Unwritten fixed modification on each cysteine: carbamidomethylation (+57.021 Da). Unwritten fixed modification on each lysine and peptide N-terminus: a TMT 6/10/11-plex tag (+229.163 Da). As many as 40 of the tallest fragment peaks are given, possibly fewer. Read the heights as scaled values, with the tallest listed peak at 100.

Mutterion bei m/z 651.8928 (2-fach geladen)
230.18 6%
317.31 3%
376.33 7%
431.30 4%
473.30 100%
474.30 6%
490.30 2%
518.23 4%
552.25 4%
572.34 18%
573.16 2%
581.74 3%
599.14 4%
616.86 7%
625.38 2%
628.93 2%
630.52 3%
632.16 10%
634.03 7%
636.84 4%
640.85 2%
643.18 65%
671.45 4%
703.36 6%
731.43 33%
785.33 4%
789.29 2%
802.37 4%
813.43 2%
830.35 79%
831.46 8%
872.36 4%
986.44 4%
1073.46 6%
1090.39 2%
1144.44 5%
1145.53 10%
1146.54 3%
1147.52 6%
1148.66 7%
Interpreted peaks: y1 (376.33), y2 (473.30), y3 (572.34), y4 (671.45), y5 (785.33), y6 (872.36), y7 (986.44), b1 (317.31), b2 (431.30), b3 (518.23), b4 (632.16), b5 (731.43), b6 (830.35), b6-NH3 (813.43), a3 (490.30), a5 (703.36), a6 (802.37), p-H2O^2 (643.18), y2 M+1 (474.30), y3 M+1 (573.16), b6 M+1 (831.46)
Suggested sequence: SNSNVVPK (confidence 99%)
Theoretical neutral mass: 1301.7709 Da; Matched intensity: 81%; Cleavages seen: 7 of 7; Source protein: Armadillo repeat containing, X-linked 4 (Armcx4, E9PWM3); Residues: 666-673; Organism: Mus musculus; Observed mass: 1301.771 Da

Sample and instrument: Sampled organism(s): Mus musculus. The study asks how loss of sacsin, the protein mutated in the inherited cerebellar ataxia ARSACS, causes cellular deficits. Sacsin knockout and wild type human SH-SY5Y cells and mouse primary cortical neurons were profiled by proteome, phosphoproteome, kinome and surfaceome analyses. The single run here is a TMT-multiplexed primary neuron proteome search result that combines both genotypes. The digestion used trypsin. Fragmented by CID. Expect fragment mass errors of up to 0.5 m/z.